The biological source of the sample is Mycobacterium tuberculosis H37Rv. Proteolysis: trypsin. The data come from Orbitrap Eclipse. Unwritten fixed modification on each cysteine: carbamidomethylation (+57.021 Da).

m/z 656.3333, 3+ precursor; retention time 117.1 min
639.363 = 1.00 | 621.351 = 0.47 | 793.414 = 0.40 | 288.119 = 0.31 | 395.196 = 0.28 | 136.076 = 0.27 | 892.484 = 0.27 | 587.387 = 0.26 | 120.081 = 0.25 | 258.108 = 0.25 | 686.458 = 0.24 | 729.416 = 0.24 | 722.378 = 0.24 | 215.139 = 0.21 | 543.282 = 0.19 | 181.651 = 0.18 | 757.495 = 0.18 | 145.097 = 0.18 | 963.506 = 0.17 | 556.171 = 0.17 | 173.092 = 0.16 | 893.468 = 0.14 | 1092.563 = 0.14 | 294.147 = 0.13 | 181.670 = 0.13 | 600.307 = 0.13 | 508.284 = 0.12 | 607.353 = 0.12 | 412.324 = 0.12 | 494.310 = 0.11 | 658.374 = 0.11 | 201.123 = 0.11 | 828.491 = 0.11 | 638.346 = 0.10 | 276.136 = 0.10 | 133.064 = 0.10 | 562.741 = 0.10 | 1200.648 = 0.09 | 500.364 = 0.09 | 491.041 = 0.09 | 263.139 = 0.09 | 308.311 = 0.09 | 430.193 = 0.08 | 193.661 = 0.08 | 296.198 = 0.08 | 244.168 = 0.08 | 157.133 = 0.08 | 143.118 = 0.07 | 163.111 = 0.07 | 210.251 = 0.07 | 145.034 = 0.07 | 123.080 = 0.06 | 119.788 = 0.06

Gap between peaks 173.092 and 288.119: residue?
The spacing of 115.027 matches aspartate (D), whose residue mass is 115.027.

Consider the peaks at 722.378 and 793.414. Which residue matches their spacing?
Gap: 71.036 | Match: alanine (A) | Residue mass: 71.037

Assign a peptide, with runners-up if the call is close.
1) TADIAAGFQEAVADVLTM[Oxidation]K (confident)

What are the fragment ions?
imm. F	120.081
a(2)+	145.097
b(2)+	173.092
y(2)-H2O+	276.136
b(3)+	288.119
y(2)+	294.147
y(3)+	395.196
y(4)+	508.284
b(6)+	543.282
b(7)+	600.307
y(5)+	607.353
y(6)-CH4SO+	658.374
y(6)+	722.378
y(7)-CH4SO+	729.416
y(7)+	793.414
y(8)+	892.484
y(9)+	963.506
y(10)+	1092.563

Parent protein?
tRNA N6-adenosine threonylcarbamoyltransferase (tsaD, P9WHT7), residues 238 to 256.

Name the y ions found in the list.
y2, y3, y4, y5, y6, y7, y8, y9 and y10.

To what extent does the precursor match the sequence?
Calc. m/z 656.3312, error +3.2 ppm.

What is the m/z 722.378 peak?
The signal at m/z 722.378 corresponds to y(6)+, namely the last 6 residues (DVLTMK), charge 1+.